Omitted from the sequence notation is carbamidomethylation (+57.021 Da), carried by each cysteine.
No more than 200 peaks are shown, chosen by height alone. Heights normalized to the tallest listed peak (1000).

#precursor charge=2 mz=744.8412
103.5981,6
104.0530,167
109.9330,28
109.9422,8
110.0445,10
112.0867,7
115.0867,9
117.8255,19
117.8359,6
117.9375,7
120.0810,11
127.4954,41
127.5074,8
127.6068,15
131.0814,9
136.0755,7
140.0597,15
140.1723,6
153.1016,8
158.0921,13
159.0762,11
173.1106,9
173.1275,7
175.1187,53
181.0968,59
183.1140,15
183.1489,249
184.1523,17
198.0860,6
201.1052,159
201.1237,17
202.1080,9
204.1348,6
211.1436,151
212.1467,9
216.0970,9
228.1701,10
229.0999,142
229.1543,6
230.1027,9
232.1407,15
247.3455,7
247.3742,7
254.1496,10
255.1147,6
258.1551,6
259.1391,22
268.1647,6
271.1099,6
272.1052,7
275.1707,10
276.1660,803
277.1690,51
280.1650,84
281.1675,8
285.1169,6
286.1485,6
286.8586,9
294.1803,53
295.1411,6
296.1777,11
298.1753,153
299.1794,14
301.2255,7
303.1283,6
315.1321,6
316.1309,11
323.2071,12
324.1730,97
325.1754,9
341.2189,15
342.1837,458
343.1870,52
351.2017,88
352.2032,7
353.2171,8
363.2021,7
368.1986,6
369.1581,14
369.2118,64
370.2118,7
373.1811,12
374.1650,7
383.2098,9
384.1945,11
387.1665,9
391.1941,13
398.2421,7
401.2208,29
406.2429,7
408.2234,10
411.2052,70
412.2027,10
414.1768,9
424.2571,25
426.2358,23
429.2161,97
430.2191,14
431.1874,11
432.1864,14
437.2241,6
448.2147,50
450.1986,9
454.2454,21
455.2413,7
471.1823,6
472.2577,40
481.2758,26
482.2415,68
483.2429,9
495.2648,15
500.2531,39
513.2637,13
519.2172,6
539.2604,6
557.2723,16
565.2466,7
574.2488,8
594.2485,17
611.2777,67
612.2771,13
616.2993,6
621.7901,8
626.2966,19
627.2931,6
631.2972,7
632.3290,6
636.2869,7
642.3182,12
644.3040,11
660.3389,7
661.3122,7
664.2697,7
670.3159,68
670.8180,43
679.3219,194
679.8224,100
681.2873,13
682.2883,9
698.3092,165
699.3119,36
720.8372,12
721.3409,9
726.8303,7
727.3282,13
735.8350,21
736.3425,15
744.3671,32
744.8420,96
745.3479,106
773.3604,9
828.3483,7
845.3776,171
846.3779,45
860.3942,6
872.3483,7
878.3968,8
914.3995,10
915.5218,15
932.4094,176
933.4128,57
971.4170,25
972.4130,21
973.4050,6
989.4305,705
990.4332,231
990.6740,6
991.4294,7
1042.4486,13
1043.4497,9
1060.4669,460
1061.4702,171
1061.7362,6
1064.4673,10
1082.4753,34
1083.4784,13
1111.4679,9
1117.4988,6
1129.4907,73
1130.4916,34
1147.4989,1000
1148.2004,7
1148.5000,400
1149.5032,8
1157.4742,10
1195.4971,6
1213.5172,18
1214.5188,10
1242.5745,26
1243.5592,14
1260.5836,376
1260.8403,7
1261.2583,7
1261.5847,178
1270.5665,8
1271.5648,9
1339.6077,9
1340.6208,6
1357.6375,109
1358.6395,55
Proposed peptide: MPLSAGSFSYGDTR (0.99)
PTMs: none; Matched intensity: 89%; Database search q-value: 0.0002; From protein: Putative RagA protein (PBR_0001, D8DXH1); Protein positions: 749-762; Taxon: Segatella baroniae; Neutral mass: 1487.668 Da; Order taken from the database: none
Assigned peaks:
ion	m/z
y11	1147.4989
y2	276.1660
y9	989.4305
y10	1060.4669
b3	342.1837
y11 isotope	1148.5000
y12	1260.5836
int(PL-CO)	183.1489
y9 isotope	990.4332
y13^2+	679.3219
y12 isotope	1261.5847
y8	932.4094
y7	845.3776
y10 isotope	1061.4702
imm M	104.0530
y6	698.3092
a2	201.1052
int(PLS)	298.1753
int(PL)	211.1436
b2	229.0999
y13	1357.6375
p^2+ isotope	745.3479
y13^2+ isotope	679.8224
b4	429.2161
b3-H2O	324.1730
p^2+	744.8420
int(PLS-H2O)	280.1650
y11-H2O	1129.4907
b4-H2O	411.2052
b5-H2O	482.2415
y13-H2O^2+	670.3159
y5	611.2777
int(PLSA)	369.2118
y8 isotope	933.4128
y13 isotope	1358.6395
y1	175.1187
b3 isotope	343.1870
y2 isotope	277.1690
y4	448.2147
y7 isotope	846.3779
y13-H2O^2+ isotope	670.8180
a5	472.2577
b5	500.2531
y6 isotope	699.3119
y11-H2O isotope	1130.4916
a4	401.2208
y12-H2O	1242.5745
y9-H2O	971.4170
int(PLSAG)	426.2358
y2-NH3	259.1391
p-H2O^2+	735.8350
y9-H2O isotope	972.4130
b7-H2O	626.2966
b12	1213.5172
int(PL-CO) isotope	184.1523
int(LS)	201.1237
y5-NH3	594.2485
b6	557.2723
int(LS-H2O)	183.1140
p-H2O^2+ isotope	736.3425
int(PLS) isotope	299.1794
b4 isotope	430.2191
y12-NH3	1243.5592
int(PLSAGS)	513.2637
y5 isotope	612.2771
y1-NH3	158.0921
y6-NH3	681.2873
y10-H2O	1042.4486
y3	391.1941
y3-H2O	373.1811
y4-NH3	431.1874
int(SA)	159.0762
imm F	120.0810
b7	644.3040
b12 isotope	1214.5188
y8-H2O	914.3995
a2 isotope	202.1080
b8-H2O	773.3604
y10-H2O isotope	1043.4497
b3-H2O isotope	325.1754
b5-H2O isotope	483.2429
b2 isotope	230.1027
y6-NH3 isotope	682.2883
int(PL) isotope	212.1467
int(SAG)	216.0970
int(SA-CO)	131.0814
y11 2nd isotope	1149.5032
y11^2+	574.2488
y12-H2O^2+	621.7901
int(PLS-H2O) isotope	281.1675
y11-H2O^2+	565.2466
imm Y	136.0755
int(PLSA) isotope	370.2118
int(LS-CO)	173.1275
y7-NH3	828.3483
y3-NH3	374.1650
y9 2nd isotope	991.4294
imm R-NH3	112.0867
b12-H2O	1195.4971
int(SAG-H2O)	198.0860
int(SAGS)	303.1283
b9-H2O	860.3942
b6-H2O	539.2604
y2-H2O	258.1551

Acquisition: Sample origin: Segatella baroniae B14. Sample details: strain: B14; material: cells; medium: M2-B. Enzymatic digestion was performed using trypsin. Mass spectrometer Q Exactive HF, fragmentation HCD.